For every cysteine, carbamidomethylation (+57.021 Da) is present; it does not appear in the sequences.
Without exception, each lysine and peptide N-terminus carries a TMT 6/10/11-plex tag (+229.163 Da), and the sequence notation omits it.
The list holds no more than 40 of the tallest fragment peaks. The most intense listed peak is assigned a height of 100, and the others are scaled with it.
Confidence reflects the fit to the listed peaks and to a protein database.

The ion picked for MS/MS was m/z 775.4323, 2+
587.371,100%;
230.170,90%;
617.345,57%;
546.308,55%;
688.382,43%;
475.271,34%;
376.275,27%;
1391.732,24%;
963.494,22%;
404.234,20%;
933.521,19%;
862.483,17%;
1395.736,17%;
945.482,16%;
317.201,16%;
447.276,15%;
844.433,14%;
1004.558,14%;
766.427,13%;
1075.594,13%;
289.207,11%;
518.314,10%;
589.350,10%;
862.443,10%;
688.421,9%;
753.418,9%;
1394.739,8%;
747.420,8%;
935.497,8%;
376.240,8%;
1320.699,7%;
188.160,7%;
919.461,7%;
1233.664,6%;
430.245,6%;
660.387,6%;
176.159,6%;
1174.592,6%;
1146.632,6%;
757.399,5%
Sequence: SSAAAASSTPNK (prob. 0.99)
Mods: only the fixed ones | Formula: C59[13C]8H114N16[15N]2O23 | Monoisotopic mass: 1548.8513 Da | Matched intensity: 87% | Measured neutral mass: 1548.850 Da | Peptide ends: one end was not made by the enzyme | Order taken from the database: P10-N11
Ions assigned:
587.371,100% y3;
230.170,90% tag ion;
617.345,57% b5;
546.308,55% b4;
688.382,43% b6;
475.271,34% b3;
376.275,27% y1;
1391.732,24% ?;
963.494,22% b9;
404.234,20% b2;
933.521,19% y7;
862.483,17% y6;
1395.736,17% ?;
945.482,16% b9-H2O;
317.201,16% b1;
447.276,15% a3;
844.433,14% b8-H2O;
1004.558,14% y8;
766.427,13% precursor-H2O++;
1075.594,13% y9;
289.207,11% a1;
518.314,10% a4;
589.350,10% a5;
862.443,10% b8;
688.421,9% y4;
753.418,9% ?;
1394.739,8% ?;
747.420,8% ?;
935.497,8% a9;
376.240,8% a2;
1320.699,7% ?;
188.160,7% ?;
919.461,7% ?;
1233.664,6% y11;
430.245,6% ?;
660.387,6% a6;
176.159,6% ?;
1174.592,6% b11;
1146.632,6% y10;
757.399,5% b7-H2O

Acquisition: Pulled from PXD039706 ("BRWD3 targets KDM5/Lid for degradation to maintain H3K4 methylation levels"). The biological material was derived from Drosophila melanogaster. Experimental condition: material: embryos; time: 18-24 h after egg laying; extract: anti-HA immunoprecipitation; mixed conditions: BRWD3-HA IP and Oregon-R control IP, 3 replicates each. The proteins were cleaved with trypsin. The fragmentation method was HCD, and the measurements were made on Orbitrap Fusion.